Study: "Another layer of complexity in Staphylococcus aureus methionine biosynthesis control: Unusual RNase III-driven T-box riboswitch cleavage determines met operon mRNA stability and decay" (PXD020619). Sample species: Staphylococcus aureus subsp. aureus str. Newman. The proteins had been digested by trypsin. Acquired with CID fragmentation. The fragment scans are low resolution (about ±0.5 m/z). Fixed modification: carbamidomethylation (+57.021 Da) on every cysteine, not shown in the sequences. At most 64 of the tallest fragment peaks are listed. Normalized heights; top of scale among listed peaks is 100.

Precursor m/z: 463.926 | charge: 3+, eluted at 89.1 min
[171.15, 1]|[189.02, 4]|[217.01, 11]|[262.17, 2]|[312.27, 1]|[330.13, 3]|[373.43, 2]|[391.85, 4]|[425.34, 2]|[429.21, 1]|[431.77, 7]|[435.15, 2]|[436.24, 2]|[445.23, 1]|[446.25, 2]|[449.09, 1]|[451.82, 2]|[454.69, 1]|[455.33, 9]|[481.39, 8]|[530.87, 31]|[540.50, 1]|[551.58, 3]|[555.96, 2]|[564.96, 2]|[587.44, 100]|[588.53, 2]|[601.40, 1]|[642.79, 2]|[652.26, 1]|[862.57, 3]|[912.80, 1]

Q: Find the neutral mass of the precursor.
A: 1388.756 Da, found by subtracting 1.00728 from the m/z and multiplying the difference by 3.

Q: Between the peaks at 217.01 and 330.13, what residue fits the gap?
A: They sit 113.12 apart, and that matches leucine or isoleucine (L/I) (residue mass 113.08).

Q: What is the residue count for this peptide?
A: Residue count: 12.

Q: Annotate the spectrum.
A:
862.57,y7
431.77,y7^2+
481.39,y8^2+
530.87,y9^2+
587.44,y10^2+
391.85,y10^3+
217.01,b2
330.13,b3

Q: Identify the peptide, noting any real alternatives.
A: SEIVVPIFKDDK (0.99)